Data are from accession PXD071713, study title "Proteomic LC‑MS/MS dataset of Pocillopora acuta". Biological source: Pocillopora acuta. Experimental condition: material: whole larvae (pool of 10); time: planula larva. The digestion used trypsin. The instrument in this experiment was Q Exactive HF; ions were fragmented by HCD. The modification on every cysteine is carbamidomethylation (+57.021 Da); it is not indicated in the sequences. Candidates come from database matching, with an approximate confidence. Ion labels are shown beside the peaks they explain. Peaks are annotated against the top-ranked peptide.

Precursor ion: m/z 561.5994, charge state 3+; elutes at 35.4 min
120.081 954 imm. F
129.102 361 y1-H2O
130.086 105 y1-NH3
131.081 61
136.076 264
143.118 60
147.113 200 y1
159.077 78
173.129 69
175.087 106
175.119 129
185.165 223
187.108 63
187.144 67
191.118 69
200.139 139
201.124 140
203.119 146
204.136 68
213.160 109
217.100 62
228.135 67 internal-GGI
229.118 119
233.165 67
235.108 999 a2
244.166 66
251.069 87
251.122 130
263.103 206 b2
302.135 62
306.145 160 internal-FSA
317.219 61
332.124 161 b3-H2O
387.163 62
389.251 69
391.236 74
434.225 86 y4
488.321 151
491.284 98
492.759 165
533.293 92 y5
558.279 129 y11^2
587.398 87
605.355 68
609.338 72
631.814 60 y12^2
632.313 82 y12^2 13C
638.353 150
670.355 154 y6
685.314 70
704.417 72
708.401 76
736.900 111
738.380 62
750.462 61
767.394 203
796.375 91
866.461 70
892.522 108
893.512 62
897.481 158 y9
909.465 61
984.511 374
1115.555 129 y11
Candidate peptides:
1. DFSAFM(+15.99)AGGIHVEGTK, near certain, 99%
Modified residues: oxidation on M6
Precursor error: -0.4 ppm
Share of listed intensity explained: 46%
Bond coverage: 8 of 15
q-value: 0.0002
Observed mass: 1681.776 Da